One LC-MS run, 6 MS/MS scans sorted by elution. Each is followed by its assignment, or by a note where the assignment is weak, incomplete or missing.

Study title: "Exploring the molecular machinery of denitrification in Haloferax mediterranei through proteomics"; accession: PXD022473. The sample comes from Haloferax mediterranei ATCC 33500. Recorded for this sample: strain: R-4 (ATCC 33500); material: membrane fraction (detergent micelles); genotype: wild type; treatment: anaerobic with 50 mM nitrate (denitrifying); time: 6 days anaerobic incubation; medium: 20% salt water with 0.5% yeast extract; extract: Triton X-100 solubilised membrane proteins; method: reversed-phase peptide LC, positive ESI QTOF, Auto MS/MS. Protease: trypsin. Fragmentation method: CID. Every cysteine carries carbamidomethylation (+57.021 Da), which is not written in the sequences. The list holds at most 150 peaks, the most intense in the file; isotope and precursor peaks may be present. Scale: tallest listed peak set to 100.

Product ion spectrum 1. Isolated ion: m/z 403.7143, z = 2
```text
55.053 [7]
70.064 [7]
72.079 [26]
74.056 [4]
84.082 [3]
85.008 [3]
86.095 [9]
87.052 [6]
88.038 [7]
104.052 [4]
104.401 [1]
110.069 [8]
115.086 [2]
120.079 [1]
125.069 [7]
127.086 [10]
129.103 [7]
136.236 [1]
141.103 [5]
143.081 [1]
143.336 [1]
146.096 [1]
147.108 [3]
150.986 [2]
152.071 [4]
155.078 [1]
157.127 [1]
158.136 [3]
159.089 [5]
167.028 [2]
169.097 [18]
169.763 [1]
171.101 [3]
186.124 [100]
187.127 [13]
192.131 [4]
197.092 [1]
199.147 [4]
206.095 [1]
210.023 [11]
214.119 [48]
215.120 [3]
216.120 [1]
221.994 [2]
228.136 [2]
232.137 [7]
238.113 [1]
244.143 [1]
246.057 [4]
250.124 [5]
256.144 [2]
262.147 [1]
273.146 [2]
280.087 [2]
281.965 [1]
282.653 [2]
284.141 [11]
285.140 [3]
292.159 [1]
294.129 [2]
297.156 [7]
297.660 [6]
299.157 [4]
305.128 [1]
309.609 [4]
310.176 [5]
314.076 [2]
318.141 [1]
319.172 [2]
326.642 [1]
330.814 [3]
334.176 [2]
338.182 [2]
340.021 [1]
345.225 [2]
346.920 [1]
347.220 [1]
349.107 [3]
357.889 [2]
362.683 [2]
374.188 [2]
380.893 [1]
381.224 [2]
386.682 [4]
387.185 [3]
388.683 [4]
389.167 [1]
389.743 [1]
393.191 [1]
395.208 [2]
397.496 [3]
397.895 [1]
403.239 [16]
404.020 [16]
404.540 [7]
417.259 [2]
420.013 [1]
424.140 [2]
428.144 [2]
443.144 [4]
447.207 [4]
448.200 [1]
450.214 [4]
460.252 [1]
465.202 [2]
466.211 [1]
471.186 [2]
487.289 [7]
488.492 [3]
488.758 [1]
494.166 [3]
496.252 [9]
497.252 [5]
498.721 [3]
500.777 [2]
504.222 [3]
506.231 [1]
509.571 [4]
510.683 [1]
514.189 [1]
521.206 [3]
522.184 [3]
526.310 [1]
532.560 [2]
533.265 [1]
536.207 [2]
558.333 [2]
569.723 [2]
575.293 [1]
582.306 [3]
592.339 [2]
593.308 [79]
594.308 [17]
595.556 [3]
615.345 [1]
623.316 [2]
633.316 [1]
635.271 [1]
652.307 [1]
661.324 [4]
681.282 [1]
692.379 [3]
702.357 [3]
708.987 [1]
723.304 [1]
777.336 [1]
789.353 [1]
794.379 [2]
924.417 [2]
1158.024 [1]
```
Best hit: no reliable match

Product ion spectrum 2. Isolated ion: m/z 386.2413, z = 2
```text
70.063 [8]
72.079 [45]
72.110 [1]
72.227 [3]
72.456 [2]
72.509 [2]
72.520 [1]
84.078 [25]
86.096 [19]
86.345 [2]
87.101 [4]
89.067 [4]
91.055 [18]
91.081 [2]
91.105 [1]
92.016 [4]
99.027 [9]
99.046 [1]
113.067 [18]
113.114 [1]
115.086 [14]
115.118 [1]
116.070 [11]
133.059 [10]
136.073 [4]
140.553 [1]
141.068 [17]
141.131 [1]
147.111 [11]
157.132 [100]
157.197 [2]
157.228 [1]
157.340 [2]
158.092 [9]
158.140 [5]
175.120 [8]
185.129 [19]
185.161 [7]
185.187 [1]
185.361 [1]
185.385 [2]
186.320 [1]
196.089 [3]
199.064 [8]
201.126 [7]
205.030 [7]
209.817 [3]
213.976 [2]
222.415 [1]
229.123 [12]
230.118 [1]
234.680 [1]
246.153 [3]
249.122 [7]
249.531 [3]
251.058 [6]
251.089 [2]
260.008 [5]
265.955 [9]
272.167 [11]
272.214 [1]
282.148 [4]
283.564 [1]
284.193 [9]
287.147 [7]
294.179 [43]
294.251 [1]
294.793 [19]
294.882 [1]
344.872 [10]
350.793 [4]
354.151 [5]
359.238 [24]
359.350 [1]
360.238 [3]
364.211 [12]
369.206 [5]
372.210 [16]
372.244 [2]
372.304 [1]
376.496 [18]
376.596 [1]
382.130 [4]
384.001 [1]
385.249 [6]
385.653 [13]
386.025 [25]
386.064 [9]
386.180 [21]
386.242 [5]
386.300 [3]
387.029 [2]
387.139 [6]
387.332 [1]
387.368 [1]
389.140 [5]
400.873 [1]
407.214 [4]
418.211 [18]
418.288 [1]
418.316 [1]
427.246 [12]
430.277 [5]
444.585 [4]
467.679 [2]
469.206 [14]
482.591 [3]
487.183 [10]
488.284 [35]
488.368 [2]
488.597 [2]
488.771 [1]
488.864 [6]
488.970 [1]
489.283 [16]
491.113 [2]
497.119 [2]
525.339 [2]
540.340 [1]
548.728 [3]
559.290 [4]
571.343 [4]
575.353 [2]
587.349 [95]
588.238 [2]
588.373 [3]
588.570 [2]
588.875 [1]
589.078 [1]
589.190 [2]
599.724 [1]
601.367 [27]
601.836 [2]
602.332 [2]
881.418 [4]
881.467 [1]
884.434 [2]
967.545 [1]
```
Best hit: ALVELAR
Match probability: 0.55
Other possibilities: nothing close
Fragment annotation: 72.079 (Imm-V) | 86.096 (Imm-L/I) | 157.132 (a2) | 158.092 (y1-NH3) | 175.120 (y1) | 185.129 (b2) | 246.153 (y2) | 284.193 (b3) | 294.179 (y5²⁺) | 359.238 (y3) | 360.238 (y3 isotope) | 386.242 (parent²⁺) | 488.284 (y4) | 587.349 (y5)

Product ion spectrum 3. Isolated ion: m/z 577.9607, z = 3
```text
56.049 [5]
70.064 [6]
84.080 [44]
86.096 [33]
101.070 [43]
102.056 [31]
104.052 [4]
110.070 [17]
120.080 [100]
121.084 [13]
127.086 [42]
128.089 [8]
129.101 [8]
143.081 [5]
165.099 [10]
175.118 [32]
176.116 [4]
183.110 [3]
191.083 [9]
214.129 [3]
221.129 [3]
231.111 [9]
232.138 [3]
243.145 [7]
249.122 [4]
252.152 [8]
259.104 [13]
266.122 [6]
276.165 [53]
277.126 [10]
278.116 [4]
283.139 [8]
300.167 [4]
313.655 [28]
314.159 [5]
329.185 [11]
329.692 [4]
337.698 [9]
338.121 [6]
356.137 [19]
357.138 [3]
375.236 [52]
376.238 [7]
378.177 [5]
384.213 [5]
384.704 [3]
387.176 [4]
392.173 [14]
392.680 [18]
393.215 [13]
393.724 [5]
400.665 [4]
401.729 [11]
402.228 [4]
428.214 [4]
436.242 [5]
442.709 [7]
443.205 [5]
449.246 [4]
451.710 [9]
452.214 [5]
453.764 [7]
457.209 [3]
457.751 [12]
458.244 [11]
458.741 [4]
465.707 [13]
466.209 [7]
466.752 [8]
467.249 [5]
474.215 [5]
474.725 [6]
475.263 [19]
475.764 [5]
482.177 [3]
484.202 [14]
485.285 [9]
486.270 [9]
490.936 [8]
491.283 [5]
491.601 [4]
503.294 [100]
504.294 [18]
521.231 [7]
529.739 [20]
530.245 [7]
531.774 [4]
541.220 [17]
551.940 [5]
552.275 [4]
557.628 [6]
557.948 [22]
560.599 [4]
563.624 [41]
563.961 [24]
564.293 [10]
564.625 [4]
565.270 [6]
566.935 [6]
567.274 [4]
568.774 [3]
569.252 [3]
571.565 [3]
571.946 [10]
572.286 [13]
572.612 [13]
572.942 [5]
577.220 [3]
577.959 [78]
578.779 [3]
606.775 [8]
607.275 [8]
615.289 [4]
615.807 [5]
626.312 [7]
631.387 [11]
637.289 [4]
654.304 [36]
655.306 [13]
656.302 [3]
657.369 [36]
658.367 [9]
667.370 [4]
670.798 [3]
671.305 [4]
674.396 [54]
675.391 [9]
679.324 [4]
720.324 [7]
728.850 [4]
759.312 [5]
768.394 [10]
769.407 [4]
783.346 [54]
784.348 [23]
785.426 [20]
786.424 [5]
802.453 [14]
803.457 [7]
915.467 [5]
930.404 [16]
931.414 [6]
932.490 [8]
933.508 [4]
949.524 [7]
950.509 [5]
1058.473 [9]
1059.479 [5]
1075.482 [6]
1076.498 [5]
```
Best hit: unidentified

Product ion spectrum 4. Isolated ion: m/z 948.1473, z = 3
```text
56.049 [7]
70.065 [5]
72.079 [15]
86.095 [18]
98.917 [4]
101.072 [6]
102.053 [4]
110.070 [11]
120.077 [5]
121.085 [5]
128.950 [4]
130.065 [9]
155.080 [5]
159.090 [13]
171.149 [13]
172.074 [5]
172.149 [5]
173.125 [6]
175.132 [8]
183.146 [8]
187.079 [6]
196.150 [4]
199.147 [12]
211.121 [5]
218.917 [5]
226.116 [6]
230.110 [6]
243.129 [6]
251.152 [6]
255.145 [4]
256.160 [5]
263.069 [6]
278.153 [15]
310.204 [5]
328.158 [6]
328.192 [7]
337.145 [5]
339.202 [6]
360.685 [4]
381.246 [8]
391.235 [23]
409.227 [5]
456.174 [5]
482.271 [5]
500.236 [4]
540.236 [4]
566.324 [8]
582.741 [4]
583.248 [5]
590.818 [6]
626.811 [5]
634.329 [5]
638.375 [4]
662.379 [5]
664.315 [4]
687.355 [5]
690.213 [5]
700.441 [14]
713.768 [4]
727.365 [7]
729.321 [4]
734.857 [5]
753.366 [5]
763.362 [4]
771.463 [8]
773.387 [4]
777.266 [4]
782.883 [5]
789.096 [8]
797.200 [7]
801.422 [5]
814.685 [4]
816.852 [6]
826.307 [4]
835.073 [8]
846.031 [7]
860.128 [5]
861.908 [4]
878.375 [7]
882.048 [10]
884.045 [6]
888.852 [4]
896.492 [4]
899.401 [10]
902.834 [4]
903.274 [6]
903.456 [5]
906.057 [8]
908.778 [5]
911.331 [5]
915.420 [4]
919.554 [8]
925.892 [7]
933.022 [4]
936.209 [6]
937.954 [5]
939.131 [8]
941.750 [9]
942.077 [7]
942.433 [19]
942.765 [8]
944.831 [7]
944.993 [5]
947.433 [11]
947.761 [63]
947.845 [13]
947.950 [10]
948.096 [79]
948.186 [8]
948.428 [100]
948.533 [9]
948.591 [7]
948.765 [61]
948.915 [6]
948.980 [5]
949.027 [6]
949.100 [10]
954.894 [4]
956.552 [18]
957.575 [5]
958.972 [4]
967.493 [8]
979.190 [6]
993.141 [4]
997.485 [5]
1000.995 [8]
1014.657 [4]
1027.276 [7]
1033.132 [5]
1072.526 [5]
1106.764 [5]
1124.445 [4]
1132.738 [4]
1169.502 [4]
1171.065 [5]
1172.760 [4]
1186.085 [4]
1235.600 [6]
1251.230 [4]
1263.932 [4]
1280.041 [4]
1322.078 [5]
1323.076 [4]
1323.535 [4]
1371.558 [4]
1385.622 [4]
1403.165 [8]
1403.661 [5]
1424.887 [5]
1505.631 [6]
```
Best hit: GPALQVSGQEWIDAAESFGQAPLVIMK
Match probability: 0.90
Other possibilities: nothing close
Cleavages seen: 10 of 26 | Source protein: ABC transporter permease (oppC, I3R0P4) | Taxon: Haloferax mediterranei
Fragment annotation: 70.065 (Imm-P) | 72.079 (Imm-V) | 86.095 (Imm-L/I) | 101.072 (Imm-Q) | 102.053 (Imm-E) | 120.077 (Imm-F) | 155.080 (b2) | 159.090 (Imm-W) | 226.116 (b3) | 278.153 (y2) | 339.202 (b4) | 381.246 (int APLV) | 391.235 (y3) | 566.324 (b6) | 687.355 (y13-NH3²⁺) | 700.441 (y6) | 771.463 (y7) | 956.552 (y9) | 967.493 (b10)

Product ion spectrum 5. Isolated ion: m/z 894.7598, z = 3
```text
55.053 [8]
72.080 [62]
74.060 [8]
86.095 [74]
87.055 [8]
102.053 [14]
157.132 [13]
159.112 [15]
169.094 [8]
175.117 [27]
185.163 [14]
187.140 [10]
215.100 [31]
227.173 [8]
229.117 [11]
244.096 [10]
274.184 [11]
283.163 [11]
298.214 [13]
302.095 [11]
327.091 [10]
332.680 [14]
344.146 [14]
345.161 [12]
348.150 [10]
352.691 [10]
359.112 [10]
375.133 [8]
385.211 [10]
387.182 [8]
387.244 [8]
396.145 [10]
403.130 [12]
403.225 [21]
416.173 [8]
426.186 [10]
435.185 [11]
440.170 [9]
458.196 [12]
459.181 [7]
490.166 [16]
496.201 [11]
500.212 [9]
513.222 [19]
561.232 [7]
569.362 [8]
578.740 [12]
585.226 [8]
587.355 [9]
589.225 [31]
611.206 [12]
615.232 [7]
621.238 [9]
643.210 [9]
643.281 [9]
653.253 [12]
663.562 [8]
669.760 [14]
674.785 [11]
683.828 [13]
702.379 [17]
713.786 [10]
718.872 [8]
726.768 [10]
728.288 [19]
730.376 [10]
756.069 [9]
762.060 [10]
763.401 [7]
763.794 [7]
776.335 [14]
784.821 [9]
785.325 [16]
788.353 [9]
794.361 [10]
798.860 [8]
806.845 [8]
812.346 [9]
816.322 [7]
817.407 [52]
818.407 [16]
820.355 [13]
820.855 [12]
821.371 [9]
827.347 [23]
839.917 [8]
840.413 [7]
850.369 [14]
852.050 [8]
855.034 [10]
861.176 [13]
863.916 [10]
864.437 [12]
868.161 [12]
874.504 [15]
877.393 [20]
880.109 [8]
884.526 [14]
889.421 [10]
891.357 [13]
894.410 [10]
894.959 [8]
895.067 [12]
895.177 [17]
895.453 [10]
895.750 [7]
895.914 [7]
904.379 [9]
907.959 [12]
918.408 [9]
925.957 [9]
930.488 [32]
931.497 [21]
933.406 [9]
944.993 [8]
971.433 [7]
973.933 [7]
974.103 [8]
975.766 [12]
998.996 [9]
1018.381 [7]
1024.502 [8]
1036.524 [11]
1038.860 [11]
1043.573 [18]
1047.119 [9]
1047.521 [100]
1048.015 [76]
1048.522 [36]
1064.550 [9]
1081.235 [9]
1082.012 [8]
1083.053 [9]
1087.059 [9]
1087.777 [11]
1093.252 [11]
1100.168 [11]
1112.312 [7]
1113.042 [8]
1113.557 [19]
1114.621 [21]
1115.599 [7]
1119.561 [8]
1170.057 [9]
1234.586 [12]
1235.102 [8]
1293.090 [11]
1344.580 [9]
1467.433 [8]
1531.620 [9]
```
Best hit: unassigned

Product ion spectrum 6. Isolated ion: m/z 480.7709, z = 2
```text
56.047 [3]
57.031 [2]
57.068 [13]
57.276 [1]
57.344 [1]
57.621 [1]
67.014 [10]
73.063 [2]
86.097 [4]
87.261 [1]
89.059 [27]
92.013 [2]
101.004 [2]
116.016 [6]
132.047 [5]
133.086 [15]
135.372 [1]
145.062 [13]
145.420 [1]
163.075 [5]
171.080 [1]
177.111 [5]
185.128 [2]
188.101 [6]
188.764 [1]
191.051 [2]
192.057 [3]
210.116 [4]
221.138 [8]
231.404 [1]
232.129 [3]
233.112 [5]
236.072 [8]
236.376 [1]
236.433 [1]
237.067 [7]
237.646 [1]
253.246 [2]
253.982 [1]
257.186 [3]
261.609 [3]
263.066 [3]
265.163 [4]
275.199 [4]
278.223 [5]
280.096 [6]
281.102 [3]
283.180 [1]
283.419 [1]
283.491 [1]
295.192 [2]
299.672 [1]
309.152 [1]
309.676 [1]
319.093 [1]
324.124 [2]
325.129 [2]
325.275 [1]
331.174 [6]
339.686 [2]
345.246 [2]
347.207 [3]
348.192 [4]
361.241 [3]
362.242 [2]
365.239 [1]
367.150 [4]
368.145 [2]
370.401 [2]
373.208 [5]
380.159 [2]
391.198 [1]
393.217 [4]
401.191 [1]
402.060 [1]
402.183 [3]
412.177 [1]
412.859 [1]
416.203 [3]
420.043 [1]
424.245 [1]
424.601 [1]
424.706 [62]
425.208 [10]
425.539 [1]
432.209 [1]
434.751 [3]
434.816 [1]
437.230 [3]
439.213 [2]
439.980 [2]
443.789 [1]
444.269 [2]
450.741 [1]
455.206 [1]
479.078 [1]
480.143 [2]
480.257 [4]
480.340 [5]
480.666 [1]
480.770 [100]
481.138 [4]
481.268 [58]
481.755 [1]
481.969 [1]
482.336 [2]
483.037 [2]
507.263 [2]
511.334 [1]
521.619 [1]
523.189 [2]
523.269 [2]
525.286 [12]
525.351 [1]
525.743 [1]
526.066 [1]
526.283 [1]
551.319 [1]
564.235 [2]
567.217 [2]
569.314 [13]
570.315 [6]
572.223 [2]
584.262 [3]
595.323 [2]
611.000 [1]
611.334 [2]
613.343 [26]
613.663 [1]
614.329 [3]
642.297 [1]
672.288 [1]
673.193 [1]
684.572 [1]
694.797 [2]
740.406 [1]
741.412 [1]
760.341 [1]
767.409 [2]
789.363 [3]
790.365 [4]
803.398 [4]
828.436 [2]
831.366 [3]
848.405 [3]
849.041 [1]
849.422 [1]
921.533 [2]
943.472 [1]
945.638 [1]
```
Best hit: no reliable match